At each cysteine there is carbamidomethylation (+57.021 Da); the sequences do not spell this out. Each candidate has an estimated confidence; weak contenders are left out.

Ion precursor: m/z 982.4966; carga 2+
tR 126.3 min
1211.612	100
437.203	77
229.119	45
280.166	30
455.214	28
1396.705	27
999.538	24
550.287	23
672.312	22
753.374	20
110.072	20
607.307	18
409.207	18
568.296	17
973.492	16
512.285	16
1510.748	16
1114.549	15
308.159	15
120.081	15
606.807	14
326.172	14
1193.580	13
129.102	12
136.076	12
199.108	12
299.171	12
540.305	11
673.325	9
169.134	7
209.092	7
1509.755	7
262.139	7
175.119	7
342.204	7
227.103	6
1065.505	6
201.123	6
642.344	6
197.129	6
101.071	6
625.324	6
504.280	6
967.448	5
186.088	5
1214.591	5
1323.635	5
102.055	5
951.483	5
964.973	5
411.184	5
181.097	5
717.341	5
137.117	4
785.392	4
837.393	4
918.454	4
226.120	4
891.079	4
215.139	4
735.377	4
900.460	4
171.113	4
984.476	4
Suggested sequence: EPVELGQPN[Deamidated]TLICHIDK
Estimated confidence: firm
Share of listed intensity explained: 77%
Backbone bonds with an ion: 12 of 16
Protein match: HLA class II histocompatibility antigen, DP alpha 1 chain (HLA-DPA1, P20036)
Position in protein: 126-142
Taxon: Homo sapiens
Stretches of unproven order: E1-P2, T10-L11, H14-I15, D16-K17
Peak assignments:
| m/z | ion |
|---|---|
| 101.071 | imm. Q |
| 102.055 | a1 |
| 110.072 | imm. H |
| 129.102 | y1-H2O |
| 169.134 | PV-CO internal |
| 171.113 | LG internal |
| 186.088 | GQ internal |
| 197.129 | PV internal |
| 199.108 | a2 |
| 201.123 | VE-CO internal |
| 209.092 | b2-H2O |
| 215.139 | TL internal |
| 226.120 | QP internal |
| 227.103 | b2 |
| 229.119 | VE internal |
| 262.139 | y2 |
| 299.171 | LGQ internal |
| 308.159 | b3-H2O |
| 326.172 | b3 |
| 342.204 | VEL internal |
| 411.184 | ICH internal |
| 437.203 | b4-H2O |
| 455.214 | b4 |
| 512.285 | y4 |
| 540.305 | a5 |
| 550.287 | b5-H2O |
| 568.296 | b5 |
| 607.307 | b6-H2O |
| 625.324 | b6 |
| 672.312 | y5 |
| 735.377 | b7-H2O |
| 753.374 | b7 |
| 785.392 | y6 |
| 973.492 | precursor-H2O²⁺ |
| 999.538 | y8 |
| 1114.549 | y9 |
| 1193.580 | y10-H2O |
| 1211.612 | y10 |
| 1396.705 | y12 |
| 1509.755 | y13 |

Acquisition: Origin (species): Homo sapiens. Conditions of this sample: material: formalin-fixed paraffin-embedded tumor tissue; clinical group: diffuse large B-cell lymphoma; mixed: patient tumor and super-SILAC cell line standard; extract: tryptic peptides, strong anion exchange fractionation. The peptides result from digestion with trypsin. Fragmentation technique: HCD.